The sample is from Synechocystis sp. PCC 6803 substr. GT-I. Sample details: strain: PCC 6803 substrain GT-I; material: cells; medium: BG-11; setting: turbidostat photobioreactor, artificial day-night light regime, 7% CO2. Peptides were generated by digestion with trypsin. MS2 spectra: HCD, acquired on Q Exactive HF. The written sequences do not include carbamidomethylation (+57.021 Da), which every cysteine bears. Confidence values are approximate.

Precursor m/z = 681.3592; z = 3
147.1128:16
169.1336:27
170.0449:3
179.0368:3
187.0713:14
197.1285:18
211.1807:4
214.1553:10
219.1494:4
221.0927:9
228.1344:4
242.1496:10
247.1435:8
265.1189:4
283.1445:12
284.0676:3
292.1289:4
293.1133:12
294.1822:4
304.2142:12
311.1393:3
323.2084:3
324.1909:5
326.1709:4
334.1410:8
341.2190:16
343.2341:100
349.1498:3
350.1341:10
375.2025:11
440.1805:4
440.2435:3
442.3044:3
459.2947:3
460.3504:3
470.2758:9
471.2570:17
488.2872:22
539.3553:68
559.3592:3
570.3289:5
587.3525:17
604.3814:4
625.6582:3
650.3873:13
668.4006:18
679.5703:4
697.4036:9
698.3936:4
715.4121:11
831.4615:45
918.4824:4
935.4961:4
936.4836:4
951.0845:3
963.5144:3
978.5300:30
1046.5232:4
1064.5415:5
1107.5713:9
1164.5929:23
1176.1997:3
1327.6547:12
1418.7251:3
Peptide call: QLVFVQYGEFYEPVPVK (confidence 0.99)
Calculated monoisotopic mass: 2041.0561 Da | Matched intensity: 92% | Backbone bonds with an ion: 14 of 16 | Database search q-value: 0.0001 | From protein: Slr0793 protein (slr0793, Q55934) | Residues: 84-100 | Protein's organism: Synechocystis sp.
Fragment assignments:
147.1128:16 = y1
169.1336:27 = PV-CO internal
170.0449:3 = n/a
179.0368:3 = n/a
187.0713:14 = GE internal
197.1285:18 = PV internal
211.1807:4 = n/a
214.1553:10 = a2
219.1494:4 = VF-CO internal
221.0927:9 = YG internal
228.1344:4 = VQ internal
242.1496:10 = b2
247.1435:8 = VF internal
265.1189:4 = YE-CO internal
283.1445:12 = FY-CO internal
284.0676:3 = n/a
292.1289:4 = QY internal
293.1133:12 = YE internal
294.1822:4 = PVP internal
304.2142:12 = n/a
311.1393:3 = FY internal
323.2084:3 = b3-H2O
324.1909:5 = b3-NH3
326.1709:4 = EPV internal
334.1410:8 = GEF internal
341.2190:16 = b3
343.2341:100 = y3
349.1498:3 = QYG internal
350.1341:10 = YGE internal
375.2025:11 = FVQ internal
440.1805:4 = EFY internal
440.2435:3 = n/a
442.3044:3 = y4
459.2947:3 = LVFV internal
460.3504:3 = n/a
470.2758:9 = b4-H2O
471.2570:17 = b4-NH3
488.2872:22 = b4
539.3553:68 = y5
559.3592:3 = a5
570.3289:5 = b5-NH3
587.3525:17 = b5
604.3814:4 = n/a
625.6582:3 = n/a
650.3873:13 = y6-H2O
668.4006:18 = y6
679.5703:4 = n/a
697.4036:9 = b6-H2O
698.3936:4 = b6-NH3
715.4121:11 = b6
831.4615:45 = y7
918.4824:4 = n/a
935.4961:4 = b8
936.4836:4 = n/a
951.0845:3 = n/a
963.5144:3 = n/a
978.5300:30 = y8
1046.5232:4 = b9-H2O
1064.5415:5 = b9
1107.5713:9 = y9
1164.5929:23 = y10
1176.1997:3 = n/a
1327.6547:12 = y11
1418.7251:3 = n/a